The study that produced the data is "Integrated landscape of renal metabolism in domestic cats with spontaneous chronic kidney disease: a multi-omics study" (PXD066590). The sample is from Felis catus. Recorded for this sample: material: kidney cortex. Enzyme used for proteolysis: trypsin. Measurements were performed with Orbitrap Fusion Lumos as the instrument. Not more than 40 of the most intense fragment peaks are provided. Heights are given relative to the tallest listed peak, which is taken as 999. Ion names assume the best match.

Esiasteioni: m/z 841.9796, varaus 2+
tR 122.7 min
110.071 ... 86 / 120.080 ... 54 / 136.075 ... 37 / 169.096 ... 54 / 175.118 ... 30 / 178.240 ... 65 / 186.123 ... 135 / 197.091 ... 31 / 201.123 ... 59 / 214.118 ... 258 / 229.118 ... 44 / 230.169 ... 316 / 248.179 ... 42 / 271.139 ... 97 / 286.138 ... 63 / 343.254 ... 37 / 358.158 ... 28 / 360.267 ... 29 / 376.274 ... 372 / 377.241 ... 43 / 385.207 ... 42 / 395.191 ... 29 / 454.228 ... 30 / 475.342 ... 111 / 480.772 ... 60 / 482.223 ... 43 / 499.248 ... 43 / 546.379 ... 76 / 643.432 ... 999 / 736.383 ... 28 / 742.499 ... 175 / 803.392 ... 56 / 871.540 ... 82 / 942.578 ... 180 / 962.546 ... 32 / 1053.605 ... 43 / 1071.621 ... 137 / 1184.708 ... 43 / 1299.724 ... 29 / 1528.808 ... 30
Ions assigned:
m/z 169.096: int. PA
m/z 186.123: a2
m/z 197.091: b2-17
m/z 201.123: int. LD-28
m/z 214.118: b2
m/z 229.118: int. LD
m/z 230.169: intact tag
m/z 271.139: b3
m/z 286.138: int. GLD
m/z 358.158: int. DIE
m/z 376.274: y1
m/z 385.207: int. VGLD
m/z 475.342: y2
m/z 482.223: b5-17
m/z 499.248: b5
m/z 546.379: y3
m/z 643.432: y4
m/z 742.499: y5
m/z 871.540: y6
m/z 942.578: y7
m/z 1053.605: y8-18
m/z 1071.621: y8
m/z 1184.708: y9
m/z 1299.724: y10
Candidate: NVGLDIEAEVPAVK(tmt)
Probability correct: 99%
Mods: a TMT 6/10/11-plex tag on K14 | Error: -0.4 ppm | Backbone bonds with an ion: 12 of 13 | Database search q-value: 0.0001 | Organism: Felis catus | Precursor neutral mass: 1681.945 Da | Order not shown by the fragments: N1-V2